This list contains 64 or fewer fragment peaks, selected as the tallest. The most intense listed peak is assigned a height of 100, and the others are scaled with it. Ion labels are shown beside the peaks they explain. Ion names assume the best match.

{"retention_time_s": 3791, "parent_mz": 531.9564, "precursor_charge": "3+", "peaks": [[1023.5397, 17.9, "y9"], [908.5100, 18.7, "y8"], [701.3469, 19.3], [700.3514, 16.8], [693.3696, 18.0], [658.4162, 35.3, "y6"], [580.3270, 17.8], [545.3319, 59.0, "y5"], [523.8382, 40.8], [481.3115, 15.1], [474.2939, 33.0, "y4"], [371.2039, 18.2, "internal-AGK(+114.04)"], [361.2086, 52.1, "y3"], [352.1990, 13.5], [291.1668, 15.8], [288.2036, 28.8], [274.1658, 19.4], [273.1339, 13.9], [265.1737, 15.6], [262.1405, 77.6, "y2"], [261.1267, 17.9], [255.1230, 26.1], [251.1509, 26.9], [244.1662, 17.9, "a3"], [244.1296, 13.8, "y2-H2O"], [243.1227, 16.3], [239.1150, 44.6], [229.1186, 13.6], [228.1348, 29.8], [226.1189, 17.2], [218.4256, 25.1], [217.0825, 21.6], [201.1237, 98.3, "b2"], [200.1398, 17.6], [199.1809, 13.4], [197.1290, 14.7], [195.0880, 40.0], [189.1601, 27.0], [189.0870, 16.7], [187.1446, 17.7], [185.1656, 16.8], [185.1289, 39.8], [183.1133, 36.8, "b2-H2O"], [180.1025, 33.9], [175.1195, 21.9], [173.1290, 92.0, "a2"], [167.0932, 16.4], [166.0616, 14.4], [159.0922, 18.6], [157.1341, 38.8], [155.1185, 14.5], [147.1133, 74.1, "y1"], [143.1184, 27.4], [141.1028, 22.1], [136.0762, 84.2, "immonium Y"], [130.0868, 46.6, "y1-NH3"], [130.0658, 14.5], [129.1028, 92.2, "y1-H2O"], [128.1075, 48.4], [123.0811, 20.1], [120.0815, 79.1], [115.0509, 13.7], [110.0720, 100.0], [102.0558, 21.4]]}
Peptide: VTAGK(+114.04)DSYLALVDK
Confidence in the match: 0.99
Modified residues: a diglycine remnant of ubiquitin on K5 | Chemical formula: C70H116N18O24 | Monoisotopic mass: 1592.8410 Da | Mass error: +4.0 ppm | Bonds covered: 9 of 13 | From protein: Alsin (ALS2, Q96Q42) | Location: 673-686 | Species: Homo sapiens | Precursor neutral mass: 1592.847 Da

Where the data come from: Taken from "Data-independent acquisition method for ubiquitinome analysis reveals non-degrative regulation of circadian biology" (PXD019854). This one is from Homo sapiens. Sample details: strain: U2OS; material: cells; treatment: MG132 (proteasome inhibitor); dose: 10 µM; time: 4 h; medium: DMEM with 10% fetal bovine serum; extract: diGly (K-ε-GG) antibody enrichment; fraction: pool P1. Digestion enzyme: trypsin. Fragmentation: HCD; instrument: Q Exactive.